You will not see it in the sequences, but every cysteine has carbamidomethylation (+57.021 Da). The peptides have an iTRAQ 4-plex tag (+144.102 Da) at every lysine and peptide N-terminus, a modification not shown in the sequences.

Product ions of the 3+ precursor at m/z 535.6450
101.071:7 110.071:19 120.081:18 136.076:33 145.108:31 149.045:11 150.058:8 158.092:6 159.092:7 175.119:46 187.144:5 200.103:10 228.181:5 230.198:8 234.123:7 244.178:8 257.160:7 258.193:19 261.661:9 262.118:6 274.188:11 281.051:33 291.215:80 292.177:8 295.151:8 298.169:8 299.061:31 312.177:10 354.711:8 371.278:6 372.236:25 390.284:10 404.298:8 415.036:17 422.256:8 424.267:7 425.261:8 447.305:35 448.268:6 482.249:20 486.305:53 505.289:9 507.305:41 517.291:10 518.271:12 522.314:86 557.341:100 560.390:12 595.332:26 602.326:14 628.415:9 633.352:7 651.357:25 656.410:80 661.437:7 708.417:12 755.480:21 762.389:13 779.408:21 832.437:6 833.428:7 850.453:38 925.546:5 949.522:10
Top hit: ILDAVVAQEPLHR
ID confidence: almost certain
Modifications: only the fixed ones
Elemental formula: C69[13C]3H121N20[15N]O20
Monoisotopic mass: 1603.9168 Da
Mass error: -2.2 ppm
Matched intensity: 52%
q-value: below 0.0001
Protein match: 116 kDa U5 small nuclear ribonucleoprotein component (Eftud2, O08810)
Residues the ladder does not order: A7-Q8
Ions assigned:
- 101.071: immonium Q
- 110.071: immonium H
- 145.108: intact tag
- 158.092: y1-NH3+
- 175.119: y1+
- 200.103: int AQ
- 230.198: a1+
- 258.193: b1+
- 261.661: y4++
- 295.151: y2-NH3+
- 312.177: y2+
- 371.278: b2+
- 425.261: y3+
- 486.305: b3+
- 505.289: y4-NH3+
- 522.314: y4+
- 557.341: b4+
- 628.415: a5+
- 633.352: y5-H2O+
- 651.357: y5+
- 656.410: b5+
- 755.480: b6+
- 762.389: y6-NH3+
- 832.437: y7-H2O+
- 833.428: y7-NH3+
- 850.453: y7+
- 949.522: y8+

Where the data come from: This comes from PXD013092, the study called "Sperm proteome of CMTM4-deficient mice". Species: Mus musculus. Peptides were generated by digestion with trypsin. Source instrument: Q Exactive.